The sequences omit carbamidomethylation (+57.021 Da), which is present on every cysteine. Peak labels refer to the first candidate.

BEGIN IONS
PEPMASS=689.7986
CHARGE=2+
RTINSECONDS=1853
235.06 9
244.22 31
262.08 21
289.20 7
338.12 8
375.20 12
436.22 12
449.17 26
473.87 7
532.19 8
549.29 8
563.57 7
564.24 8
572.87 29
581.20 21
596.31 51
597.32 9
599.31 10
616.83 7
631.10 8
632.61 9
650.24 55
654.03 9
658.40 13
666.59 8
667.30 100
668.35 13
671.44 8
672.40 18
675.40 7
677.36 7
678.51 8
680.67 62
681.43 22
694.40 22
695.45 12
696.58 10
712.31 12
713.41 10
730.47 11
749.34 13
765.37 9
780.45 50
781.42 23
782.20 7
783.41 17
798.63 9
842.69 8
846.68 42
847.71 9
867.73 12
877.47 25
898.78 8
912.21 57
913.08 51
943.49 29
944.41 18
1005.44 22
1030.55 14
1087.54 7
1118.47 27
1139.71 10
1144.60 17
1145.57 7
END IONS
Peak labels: y2 289.20 | y3 449.17 | y4 596.31 | y5 667.30 | y6 780.45 | y7 943.49 | y8 1030.55 | y9 1087.54 | y10 1144.60 | y10²⁺ 572.87 | b2 235.06 | b5 436.22 | b6 599.31 | b7 712.31 | b8 783.41 | b7-H2O 694.40 | b8-H2O 765.37 | precursor-H2O²⁺ 680.67 | y4 iso1 597.32 | y5 iso1 668.35 | b7-H2O iso1 695.45 | y6 iso1 781.42 | y7 iso1 944.41 | y10 iso1 1145.57
Proposed peptide: AYGGSYLAM[Oxidation]CNR
Match confidence: confident, 99%
PTMs: oxidation on M9
Monoisotopic mass: 1377.5806 Da
Mass error: +1.5 ppm
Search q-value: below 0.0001
Organism: Cutibacterium granulosum
Neutral mass: 1377.583 Da
Order not shown by the fragments: A1-Y2, N11-R12

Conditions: Sample origin: Cutibacterium granulosum DSM 20700. Proteins were proteolysed with trypsin. Data were collected with CID fragmentation on Orbitrap Fusion Lumos. Low-resolution MS/MS; allow 0.5 m/z on fragment masses.